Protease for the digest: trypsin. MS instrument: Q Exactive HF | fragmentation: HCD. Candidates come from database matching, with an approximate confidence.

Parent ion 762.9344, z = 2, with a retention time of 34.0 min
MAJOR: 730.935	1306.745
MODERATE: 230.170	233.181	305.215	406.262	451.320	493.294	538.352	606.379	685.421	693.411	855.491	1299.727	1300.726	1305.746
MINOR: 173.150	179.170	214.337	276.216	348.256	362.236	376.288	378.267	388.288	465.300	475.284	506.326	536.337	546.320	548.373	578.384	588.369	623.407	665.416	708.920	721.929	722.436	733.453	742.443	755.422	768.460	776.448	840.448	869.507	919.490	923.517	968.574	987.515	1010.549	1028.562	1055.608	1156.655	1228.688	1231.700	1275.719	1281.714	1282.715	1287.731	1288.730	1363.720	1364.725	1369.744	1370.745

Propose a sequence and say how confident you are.
[TMTpro]-TSLSM[Oxidation]FSK[TMTpro]
Confidence in the match: 99%

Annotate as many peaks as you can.
  305.215 whole tag
  378.267 a1
  406.262 b1
  451.320 y1
  465.300 a2
  475.284 b2-H2O
  493.294 b2
  538.352 y2
  578.384 a3
  588.369 b3-H2O
  606.379 b3
  665.416 a4
  685.421 y3
  693.411 b4
  730.935 prec-CH4SO 2+
  768.460 y4-CH4SO
  776.448 b5-CH4SO
  840.448 b5
  855.491 y5-CH4SO
  919.490 y5
  923.517 b6-CH4SO
  968.574 y6-CH4SO
  987.515 b6
  1010.549 b7-CH4SO
  1055.608 y7-CH4SO

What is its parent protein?
Sorting nexin-2 (SNX2, O60749), residues 168 to 175.

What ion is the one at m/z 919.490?
mz=919.490; ion=y5; description=the last 5 residues (SMFSK), charge 1+

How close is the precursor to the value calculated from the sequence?
Theoretical m/z 762.9330; mass error +1.8 ppm.